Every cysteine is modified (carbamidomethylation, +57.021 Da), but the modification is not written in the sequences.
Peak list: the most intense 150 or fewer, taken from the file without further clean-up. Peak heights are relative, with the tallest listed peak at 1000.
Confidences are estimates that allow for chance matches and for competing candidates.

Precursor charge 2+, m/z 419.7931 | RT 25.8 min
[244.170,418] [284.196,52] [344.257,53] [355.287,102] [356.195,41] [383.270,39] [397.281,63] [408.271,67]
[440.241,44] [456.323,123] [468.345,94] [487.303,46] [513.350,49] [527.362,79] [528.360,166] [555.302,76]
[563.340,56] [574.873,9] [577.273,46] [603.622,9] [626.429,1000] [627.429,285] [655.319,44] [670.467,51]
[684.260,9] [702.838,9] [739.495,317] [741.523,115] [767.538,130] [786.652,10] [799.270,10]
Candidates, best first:
1) VLVALVPK (high, 99%)
Chemical formula: C41H75N9O9
Precursor mass error: +3.4 ppm
Backbone bonds with an ion: 4 of 7
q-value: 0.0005
Neutral mass: 837.572 Da
Order taken from the database: V1-L2, L5-V6, P7-K8
Peak annotations:
ion	m/z
y2	244.170
b4	383.270
y4	456.323
y5	527.362
y6	626.429
y6 M+1	627.429

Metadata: The material is from Phytophthora nicotianae. The sample: material: zoospore flagella membrane fraction; time: zoospore stage; medium: V8 liquid medium, then 2% water agar for 7 days, zoospores released in water; extract: membrane-enriched (Mem-PER), SDS-PAGE gel band in-gel tryptic digest. The proteins were cleaved with trypsin. The spectra were recorded on timsTOF Pro.